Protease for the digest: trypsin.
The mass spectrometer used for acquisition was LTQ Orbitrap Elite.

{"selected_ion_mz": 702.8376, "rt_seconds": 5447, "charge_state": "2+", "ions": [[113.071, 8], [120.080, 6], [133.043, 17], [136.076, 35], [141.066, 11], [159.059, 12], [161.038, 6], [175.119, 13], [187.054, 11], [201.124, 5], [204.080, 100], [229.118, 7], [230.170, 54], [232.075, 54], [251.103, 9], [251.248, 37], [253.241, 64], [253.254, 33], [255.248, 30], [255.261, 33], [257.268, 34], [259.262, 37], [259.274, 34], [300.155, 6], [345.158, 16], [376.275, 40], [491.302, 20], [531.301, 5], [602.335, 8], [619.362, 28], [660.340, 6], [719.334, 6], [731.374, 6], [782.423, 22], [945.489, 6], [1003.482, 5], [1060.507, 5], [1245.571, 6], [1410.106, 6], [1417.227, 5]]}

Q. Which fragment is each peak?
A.
y(1)	376.28
y(2)	491.30
y(3)	619.36
y(4)	782.42
y(5)	945.49
y(6)	1060.51
b(2)	232.08
b(3)	345.16
y(3)-NH3	602.34
a(1)	133.04
a(2)	204.08
LD-CO internal	201.12
LD internal	229.12
ALD internal	300.16
imm(Y)	136.08
whole tag	230.17

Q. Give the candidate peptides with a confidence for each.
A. C[Carbamidomethyl]ALDYYQDK[TMT6plex]
Confidence: 99%
Alternatives: none found

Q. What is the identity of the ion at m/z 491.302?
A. At m/z 491.302: y(2), corresponding to the last 2 residues (DK), charge 1+.

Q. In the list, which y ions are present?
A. y1, y2, y3, y4, y5 and y6.

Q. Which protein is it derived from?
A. Uncharacterized protein (MGAL_10B058600, A0A8B6F3H4), residues 1657 to 1665.